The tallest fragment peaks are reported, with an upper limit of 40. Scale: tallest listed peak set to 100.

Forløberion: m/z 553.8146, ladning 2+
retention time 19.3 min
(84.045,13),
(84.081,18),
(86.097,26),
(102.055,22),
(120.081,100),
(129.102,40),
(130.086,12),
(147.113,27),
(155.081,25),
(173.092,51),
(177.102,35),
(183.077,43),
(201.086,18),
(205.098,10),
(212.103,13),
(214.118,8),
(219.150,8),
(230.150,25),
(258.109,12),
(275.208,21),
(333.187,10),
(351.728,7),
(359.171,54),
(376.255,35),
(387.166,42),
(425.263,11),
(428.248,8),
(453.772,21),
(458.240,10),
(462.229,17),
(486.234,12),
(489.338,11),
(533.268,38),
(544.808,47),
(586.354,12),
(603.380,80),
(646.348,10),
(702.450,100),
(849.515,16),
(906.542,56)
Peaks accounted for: 84.045 imm(E-H2O) | 84.081 imm(K-NH3) | 86.097 imm(L/I) | 102.055 a1+ | 120.081 imm(F) | 129.102 y1-H2O+ | 130.086 y1-NH3+ | 147.113 y1+ | 173.092 a2+ | 177.102 internal GF-CO | 183.077 b2-H2O+ | 201.086 b2+ | 205.098 internal GF | 214.118 internal VN | 230.150 internal TK | 258.109 b3+ | 275.208 y2+ | 351.728 y6++ | 376.255 y3+ | 387.166 b4-H2O+ | 425.263 y7++ | 428.248 internal VNIT | 453.772 y8++ | 486.234 b5-H2O+ | 489.338 y4+ | 544.808 precursor-H2O++ | 586.354 y5-NH3+ | 603.380 y5+ | 702.450 y6+ | 849.515 y7+ | 906.542 y8+
Top candidate: EAGFVNITKK (99%)
Mods: none
Elemental formula: C50H83N13O15
Monoisotopic mass: 1105.6132 Da
Mass error: +1.3 ppm
Matched intensity: 84%
Bond coverage: 8 of 9
Source protein: S-adenosyl-L-methionine-dependent methyltransferase (SMACR_06301, A0A8S8Z9E5)
Observed mass: 1105.615 Da
Order not shown by the fragments: E1-A2
Further peaks fit a co-eluting peptide: IRGVQEESNLAETGR/3 at m/z 553.62, with 333.187 y3+ | 462.229 y4+ | 533.268 y5+ | 646.348 y6+

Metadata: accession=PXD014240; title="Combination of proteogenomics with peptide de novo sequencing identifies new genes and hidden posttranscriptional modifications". organism=Sordaria macrospora. Sample details: strain: R19027 (wild type); genotype: wild type; genome: PRJNA391581; material: mycelium; time: 7 days; medium: BMM liquid medium; method: trypsin digestion, pH 8. Digest: trypsin.